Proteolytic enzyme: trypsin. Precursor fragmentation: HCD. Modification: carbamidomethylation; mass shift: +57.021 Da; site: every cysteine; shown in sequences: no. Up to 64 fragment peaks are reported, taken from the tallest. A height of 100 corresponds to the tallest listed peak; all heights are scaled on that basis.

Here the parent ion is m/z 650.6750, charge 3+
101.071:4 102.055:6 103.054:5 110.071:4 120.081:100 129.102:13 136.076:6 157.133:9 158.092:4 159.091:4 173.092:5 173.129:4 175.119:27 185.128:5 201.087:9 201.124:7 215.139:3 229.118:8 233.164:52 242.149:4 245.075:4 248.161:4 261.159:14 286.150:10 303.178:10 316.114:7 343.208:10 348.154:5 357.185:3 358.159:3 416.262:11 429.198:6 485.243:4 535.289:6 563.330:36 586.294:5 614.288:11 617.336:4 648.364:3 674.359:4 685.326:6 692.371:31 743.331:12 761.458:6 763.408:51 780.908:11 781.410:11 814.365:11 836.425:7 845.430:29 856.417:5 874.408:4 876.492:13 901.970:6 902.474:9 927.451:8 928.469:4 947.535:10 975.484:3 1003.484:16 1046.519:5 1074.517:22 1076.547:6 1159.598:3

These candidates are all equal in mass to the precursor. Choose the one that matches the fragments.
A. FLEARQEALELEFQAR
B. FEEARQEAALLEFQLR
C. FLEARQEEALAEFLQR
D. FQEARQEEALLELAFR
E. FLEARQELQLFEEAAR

Option C.

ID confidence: 99%
Peak identities: y1 175.119, y2 303.178, y3 416.262, y4 563.330, y5 692.371, y6 763.408, y7 876.492, y8 947.535, y13++ 780.908, y14++ 845.430, y15++ 901.970, b2 261.159, b5 617.336, b8 1003.484, b9 1074.517, y1-NH3 158.092, y2-NH3 286.150, y5-H2O 674.359, y14-H2O++ 836.425, a2 233.164, a8 975.484, a9 1046.519, AL-CO internal 157.133, EA-CO internal 173.092, AL internal 185.128, EA internal 201.087, LQ internal 242.149, AEF internal 348.154, EAR internal 357.185, EARQ internal 485.243, immonium Q 101.071, immonium E 102.055, immonium F 120.081, y13++ iso1 781.410, y15++ iso1 902.474